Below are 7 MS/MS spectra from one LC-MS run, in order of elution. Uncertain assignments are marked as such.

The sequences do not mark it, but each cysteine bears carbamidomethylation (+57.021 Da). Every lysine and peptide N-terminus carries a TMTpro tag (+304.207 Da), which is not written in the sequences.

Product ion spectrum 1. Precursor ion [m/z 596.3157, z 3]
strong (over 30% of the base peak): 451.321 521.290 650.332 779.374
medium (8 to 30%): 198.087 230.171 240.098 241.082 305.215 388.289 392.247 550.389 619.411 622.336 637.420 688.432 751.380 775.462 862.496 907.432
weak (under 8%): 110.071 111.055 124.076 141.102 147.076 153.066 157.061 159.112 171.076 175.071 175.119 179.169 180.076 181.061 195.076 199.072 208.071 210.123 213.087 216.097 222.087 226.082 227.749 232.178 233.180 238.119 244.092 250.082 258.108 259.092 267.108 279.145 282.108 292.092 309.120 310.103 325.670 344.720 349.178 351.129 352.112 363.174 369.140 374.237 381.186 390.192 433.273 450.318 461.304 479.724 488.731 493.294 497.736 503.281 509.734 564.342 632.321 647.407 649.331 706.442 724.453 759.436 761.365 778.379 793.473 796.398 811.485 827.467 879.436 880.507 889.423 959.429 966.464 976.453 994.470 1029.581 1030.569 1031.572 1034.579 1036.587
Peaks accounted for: 147.076 [internal-SS-CO]; 157.061 [internal-S[-18.0106]S]; 175.071 [internal-SS]; 180.076 [internal-QS[-18.0106]-H2O]; 198.087 [internal-QS[-18.0106]]; 226.082 [internal-S[-18.0106]SS-H2O]; 240.098 [internal-EQ-H2O]; 241.082 [internal-EE-H2O]; 244.092 [internal-S[-18.0106]SS]; 258.108 [internal-EQ]; 259.092 [internal-EE]; 305.215 [whole tag]; 392.247 [b1]; 451.321 [y1]; 493.294 [a2]; 503.281 [b2-H2O]; 521.290 [b2]; 550.389 [y2]; 619.411 [y3-H2O]; 622.336 [a3]; 632.321 [b3-H2O]; 637.420 [y3]; 650.332 [b3]; 706.442 [y4-H2O]; 724.453 [y4]; 751.380 [a4]; 761.365 [b4-H2O]; 779.374 [b4]; 793.473 [y5-H2O]; 811.485 [y5]; 862.496 [y6-H2O]; 879.436 [a5]; 880.507 [y6]; 889.423 [b5-H2O]; 907.432 [b5]; 959.429 [b6-NH3]; 976.453 [b6]
Suggested sequence: SEEEQS[-18.0106]SSSVK
Estimated confidence: 40%
Alternative assignments: SEEEQSS[-18.0106]SSVK (confidence 30%); SEEEQSSS[-18.0106]SVK (confidence 15%)

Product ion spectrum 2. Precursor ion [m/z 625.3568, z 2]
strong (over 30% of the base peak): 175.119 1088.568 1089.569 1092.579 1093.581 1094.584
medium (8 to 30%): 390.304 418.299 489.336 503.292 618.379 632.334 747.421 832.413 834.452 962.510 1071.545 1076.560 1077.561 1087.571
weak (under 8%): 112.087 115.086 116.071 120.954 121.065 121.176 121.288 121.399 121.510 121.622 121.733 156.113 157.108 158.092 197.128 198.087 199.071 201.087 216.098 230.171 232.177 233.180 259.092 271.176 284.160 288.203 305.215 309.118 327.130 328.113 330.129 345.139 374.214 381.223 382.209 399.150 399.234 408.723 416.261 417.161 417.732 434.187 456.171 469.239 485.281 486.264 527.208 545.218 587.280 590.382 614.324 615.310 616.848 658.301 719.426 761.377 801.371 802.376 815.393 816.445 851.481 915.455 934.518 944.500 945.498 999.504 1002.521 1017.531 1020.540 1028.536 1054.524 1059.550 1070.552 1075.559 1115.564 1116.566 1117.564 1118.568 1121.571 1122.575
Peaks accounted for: 112.087 [R-NH3 immonium]; 157.108 [y1-H2O]; 158.092 [y1-NH3]; 175.119 [y1]; 271.176 [y2-NH3]; 288.203 [y2]; 305.215 [whole tag]; 327.130 [internal-ESQ-H2O]; 330.129 [internal-AEE]; 345.139 [internal-ESQ]; 390.304 [a1]; 399.234 [y3-NH3]; 416.261 [y3]; 417.161 [internal-AEES]; 418.299 [b1]; 485.281 [y4-H2O]; 486.264 [y4-NH3]; 489.336 [b2]; 503.292 [y4]; 590.382 [a3]; 614.324 [y5-H2O]; 615.310 [y5-NH3]; 616.848 [parent-NH3^2]; 618.379 [b3]; 632.334 [y5]; 719.426 [a4]; 747.421 [b4]; 761.377 [y6]; 815.393 [y7-NH3]; 816.445 [b5-H2O]; 832.413 [y7]; 834.452 [b5]; 934.518 [a6]; 944.500 [b6-H2O]; 962.510 [b6]
Suggested sequence: IAEESQIR
Estimated confidence: 90%
Alternative assignments: IAEESQLR (confidence 5%)

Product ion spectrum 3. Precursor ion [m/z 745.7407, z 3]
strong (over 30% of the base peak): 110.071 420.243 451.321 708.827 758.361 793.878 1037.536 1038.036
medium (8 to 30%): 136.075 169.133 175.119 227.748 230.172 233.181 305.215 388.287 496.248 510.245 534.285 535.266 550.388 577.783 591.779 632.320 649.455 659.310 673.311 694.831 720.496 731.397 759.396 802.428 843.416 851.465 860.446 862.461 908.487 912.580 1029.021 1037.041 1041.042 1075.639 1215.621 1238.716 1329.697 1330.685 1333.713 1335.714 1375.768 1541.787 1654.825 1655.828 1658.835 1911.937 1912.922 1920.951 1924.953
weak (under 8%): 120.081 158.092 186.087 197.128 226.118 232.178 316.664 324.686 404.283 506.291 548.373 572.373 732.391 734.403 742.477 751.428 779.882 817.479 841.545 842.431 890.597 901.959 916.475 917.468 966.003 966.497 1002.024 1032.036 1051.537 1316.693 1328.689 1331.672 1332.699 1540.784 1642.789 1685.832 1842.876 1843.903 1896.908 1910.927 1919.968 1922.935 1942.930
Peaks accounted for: no ion series assigned
Suggested sequence: unassigned

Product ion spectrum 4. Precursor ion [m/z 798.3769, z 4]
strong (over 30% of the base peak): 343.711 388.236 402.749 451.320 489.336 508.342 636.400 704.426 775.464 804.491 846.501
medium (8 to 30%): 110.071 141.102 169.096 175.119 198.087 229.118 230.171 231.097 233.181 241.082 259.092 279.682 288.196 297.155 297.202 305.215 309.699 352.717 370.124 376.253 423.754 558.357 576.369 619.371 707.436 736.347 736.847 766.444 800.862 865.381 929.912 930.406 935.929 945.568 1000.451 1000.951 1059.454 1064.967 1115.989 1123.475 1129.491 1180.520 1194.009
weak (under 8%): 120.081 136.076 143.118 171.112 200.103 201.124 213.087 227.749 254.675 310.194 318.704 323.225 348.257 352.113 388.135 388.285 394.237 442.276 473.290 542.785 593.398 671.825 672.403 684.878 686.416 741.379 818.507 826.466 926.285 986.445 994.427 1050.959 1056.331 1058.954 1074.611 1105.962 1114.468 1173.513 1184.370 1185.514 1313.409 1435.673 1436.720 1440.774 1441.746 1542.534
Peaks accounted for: 141.102 [internal-PA-CO]; 143.118 [internal-AV-CO]; 169.096 [internal-PA]; 171.112 [internal-AV]; 200.103 [internal-QA]; 201.124 [internal-LS]; 229.118 [internal-VE]; 231.097 [internal-EE-CO]; 241.082 [internal-EE-H2O]; 254.675 [y2^2]; 259.092 [internal-EE]; 297.155 [internal-PAQ]; 305.215 [whole tag]; 310.194 [y3-NH3^2]; 318.704 [y3^2]; 348.257 [a1]; 370.124 [internal-EEE-H2O]; 376.253 [b1]; 388.135 [internal-EEE]; 394.237 [y5-NH3^2]; 402.749 [y5^2]; 451.320 [y1]; 489.336 [b2]; 508.342 [y2]; 558.357 [b3-H2O]; 576.369 [b3]; 619.371 [y3-NH3]; 636.400 [y3]; 671.825 [y9^2]; 686.416 [b4-H2O]; 704.426 [b4]; 707.436 [y4]; 736.347 [y10^2]; 736.847 [y10^2 isotope]; 775.464 [b5]; 800.862 [y11^2]; 804.491 [y5]; 818.507 [a6]; 846.501 [b6]; 865.381 [y12^2]; 929.912 [y13^2]; 930.406 [y13^2 isotope]; 945.568 [b7]; 994.427 [y14^2]; 1058.954 [y15^2]; 1059.454 [y15^2 isotope]; 1074.611 [b8]; 1114.468 [y16-H2O^2]; 1123.475 [y16^2]
Suggested sequence: ALSQAAVEEEEEEEEEEEPAQGK with a sodium ion in place of a proton (+21.982 Da) (unlocalised)
Estimated confidence: 90%

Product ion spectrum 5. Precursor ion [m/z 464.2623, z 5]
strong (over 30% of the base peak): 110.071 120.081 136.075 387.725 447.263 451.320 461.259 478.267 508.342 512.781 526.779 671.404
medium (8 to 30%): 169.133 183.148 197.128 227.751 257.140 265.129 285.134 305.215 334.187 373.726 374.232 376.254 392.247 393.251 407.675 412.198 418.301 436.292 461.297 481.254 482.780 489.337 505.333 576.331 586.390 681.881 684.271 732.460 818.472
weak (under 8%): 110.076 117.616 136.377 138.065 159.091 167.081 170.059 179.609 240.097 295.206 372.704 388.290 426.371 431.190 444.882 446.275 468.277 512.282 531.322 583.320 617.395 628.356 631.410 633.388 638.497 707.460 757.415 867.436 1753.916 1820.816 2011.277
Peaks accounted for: 110.071 [H immonium]; 120.081 [F immonium]; 136.075 [Y immonium]; 169.133 [internal-PV-CO]; 197.128 [internal-PV]; 257.140 [internal-HF-CO]; 285.134 [internal-HF]; 305.215 [whole tag]; 334.187 [internal-PVH]; 387.725 [b4^2]; 392.247 [b1]; 451.320 [y1]; 461.259 [b5^2]; 478.267 [y5^2]; 481.254 [internal-PVHF]; 508.342 [y2]; 526.779 [b6^2]; 531.322 [b2-NH3]; 576.331 [y7^2]; 583.320 [b7^2]; 671.404 [y3]; 757.415 [b4-NH3]; 818.472 [y4]
Suggested sequence: SRPEFMLPVHFYGK as its M+1 isotope
Estimated confidence: 99%

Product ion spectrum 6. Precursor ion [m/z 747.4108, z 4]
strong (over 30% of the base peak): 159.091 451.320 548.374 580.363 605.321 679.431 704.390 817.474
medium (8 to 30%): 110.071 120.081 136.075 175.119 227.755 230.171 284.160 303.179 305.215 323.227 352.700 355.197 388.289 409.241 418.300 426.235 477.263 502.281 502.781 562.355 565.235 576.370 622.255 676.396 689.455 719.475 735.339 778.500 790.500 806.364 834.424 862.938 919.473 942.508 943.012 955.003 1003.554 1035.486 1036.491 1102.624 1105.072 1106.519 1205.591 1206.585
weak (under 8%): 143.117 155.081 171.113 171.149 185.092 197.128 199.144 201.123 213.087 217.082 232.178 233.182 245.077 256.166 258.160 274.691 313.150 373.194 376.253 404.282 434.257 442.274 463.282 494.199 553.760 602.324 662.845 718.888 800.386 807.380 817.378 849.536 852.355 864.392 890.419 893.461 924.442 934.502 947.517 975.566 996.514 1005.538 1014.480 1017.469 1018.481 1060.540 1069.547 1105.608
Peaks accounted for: no ion series assigned
Suggested sequence: no confident match

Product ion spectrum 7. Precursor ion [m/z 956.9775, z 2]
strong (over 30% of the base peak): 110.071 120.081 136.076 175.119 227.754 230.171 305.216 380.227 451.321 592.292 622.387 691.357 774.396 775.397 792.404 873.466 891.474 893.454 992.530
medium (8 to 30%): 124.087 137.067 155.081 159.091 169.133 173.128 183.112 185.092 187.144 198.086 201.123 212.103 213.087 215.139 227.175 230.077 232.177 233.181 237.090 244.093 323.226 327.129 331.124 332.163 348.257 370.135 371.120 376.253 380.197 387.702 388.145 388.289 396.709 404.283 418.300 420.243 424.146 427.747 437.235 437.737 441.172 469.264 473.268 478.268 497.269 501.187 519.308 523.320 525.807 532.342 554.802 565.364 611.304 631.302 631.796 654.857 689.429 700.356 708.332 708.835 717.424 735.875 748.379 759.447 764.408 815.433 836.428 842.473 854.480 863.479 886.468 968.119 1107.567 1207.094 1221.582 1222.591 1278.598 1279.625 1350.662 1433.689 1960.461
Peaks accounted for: 237.090 [y2]; 244.093 [internal-DGA]; 305.216 [whole tag]; 331.124 [internal-TND]; 332.163 [y3-H2O]; 388.145 [internal-TNDG]; 420.243 [b1]; 592.292 [b3]; 691.357 [b4]; 764.408 [a5]; 774.396 [b5-H2O]; 775.397 [b5-H2O isotope]; 792.404 [b5]; 863.479 [a6]; 873.466 [b6-H2O]; 891.474 [b6]; 992.530 [b7]; 1221.582 [b9]; 1222.591 [y12]; 1278.598 [b10]; 1433.689 [b12-NH3]
Suggested sequence: DGDVTVTNDGATILSM
Estimated confidence: 99%

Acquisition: The sample comes from Homo sapiens. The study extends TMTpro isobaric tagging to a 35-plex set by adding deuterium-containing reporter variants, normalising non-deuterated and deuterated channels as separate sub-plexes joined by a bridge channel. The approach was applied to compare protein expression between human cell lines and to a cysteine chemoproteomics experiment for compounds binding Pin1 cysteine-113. Sample conditions: material: cells. Digestion enzyme: trypsin. Fragment ions were generated by HCD.